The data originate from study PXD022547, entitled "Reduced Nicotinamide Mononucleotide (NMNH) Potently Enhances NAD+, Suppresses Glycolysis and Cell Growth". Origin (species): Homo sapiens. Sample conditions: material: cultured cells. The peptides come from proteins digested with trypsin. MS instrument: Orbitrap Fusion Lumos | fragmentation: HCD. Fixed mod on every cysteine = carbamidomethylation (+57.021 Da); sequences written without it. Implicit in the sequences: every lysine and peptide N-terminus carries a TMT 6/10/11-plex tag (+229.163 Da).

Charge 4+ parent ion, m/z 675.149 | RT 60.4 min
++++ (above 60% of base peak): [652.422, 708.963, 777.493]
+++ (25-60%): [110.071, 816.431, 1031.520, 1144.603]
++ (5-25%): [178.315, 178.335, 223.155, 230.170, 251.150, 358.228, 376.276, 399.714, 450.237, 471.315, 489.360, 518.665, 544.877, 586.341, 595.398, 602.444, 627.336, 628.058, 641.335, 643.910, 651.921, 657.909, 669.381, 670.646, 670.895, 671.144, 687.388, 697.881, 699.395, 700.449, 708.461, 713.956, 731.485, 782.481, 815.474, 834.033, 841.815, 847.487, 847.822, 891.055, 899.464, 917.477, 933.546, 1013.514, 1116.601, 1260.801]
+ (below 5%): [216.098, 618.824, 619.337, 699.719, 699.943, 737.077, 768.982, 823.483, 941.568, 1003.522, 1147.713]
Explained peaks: [(110.07, "immonium H"), (216.10, "int TN"), (223.16, "int LH-CO"), (230.17, "cleaved tag"), (251.15, "int LH"), (358.23, "b1"), (376.28, "y1"), (471.32, "b2"), (489.36, "y2"), (518.67, "y9(3+)"), (544.88, "y5(2+)"), (586.34, "b3"), (595.40, "y6(2+)"), (602.44, "y3"), (628.06, "y12(3+)"), (641.34, "b9(2+)"), (643.91, "y7-NH3(2+)"), (652.42, "y7(2+)"), (669.38, "b4-H2O"), (670.65, "parent-H2O(4+)"), (670.90, "parent-NH3(4+)"), (671.14, "parent-NH3(4+) isotope"), (687.39, "b4"), (697.88, "b10(2+)"), (700.45, "y8-NH3(2+)"), (708.96, "y8(2+)"), (731.49, "y4"), (737.08, "b15(3+)"), (768.98, "y9-NH3(2+)"), (777.49, "y9(2+)"), (816.43, "b5"), (834.03, "y10(2+)"), (891.06, "y11(2+)"), (899.46, "b6-H2O"), (917.48, "b6"), (1003.52, "a7"), (1013.51, "b7-H2O"), (1031.52, "b7"), (1144.60, "b8")]
Sequence: QLDTETNLHLNTKELLK, probability 99%
Cleavages seen: 16 of 16 | Species: Homo sapiens | Neutral mass: 2696.567 Da